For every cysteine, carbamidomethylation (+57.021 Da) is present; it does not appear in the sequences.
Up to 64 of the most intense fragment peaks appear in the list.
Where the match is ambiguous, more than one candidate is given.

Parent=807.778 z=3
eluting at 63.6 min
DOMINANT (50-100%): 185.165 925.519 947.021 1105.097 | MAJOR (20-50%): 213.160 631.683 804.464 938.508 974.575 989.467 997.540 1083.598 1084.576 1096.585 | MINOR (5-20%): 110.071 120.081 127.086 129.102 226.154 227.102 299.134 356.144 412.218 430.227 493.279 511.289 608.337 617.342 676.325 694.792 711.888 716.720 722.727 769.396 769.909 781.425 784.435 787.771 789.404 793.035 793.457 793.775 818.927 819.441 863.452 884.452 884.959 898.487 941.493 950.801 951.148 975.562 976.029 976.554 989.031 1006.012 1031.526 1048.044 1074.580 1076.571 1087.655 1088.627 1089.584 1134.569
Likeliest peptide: LVGGTTPGK(carb)GGQTHLGLPVFNTVK - 40%; or something unlisted - 60%
Neutral mass: 2420.312 Da
Peaks accounted for: {"608.337": "y5", "804.464": "y7", "974.575": "y9", "1087.655": "y10", "784.435": "y15^2", "898.487": "y17^2", "947.021": "y18^2", "997.540": "y19^2", "1076.571": "y21^2", "1105.097": "y22^2", "213.160": "b2", "1096.585": "b12", "129.102": "y1-18", "938.508": "y18-17^2", "989.031": "y19-17^2", "511.289": "b6-18", "185.165": "a2", "110.071": "H immonium", "120.081": "F immonium"}

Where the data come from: The sample originates from Homo sapiens. The sample: material: colon biopsy tissue; clinical group: severe ulcerative colitis; treatment: none (no infliximab history). Cleaved with trypsin. Instrument and fragmentation method: Orbitrap Exploris 480, HCD.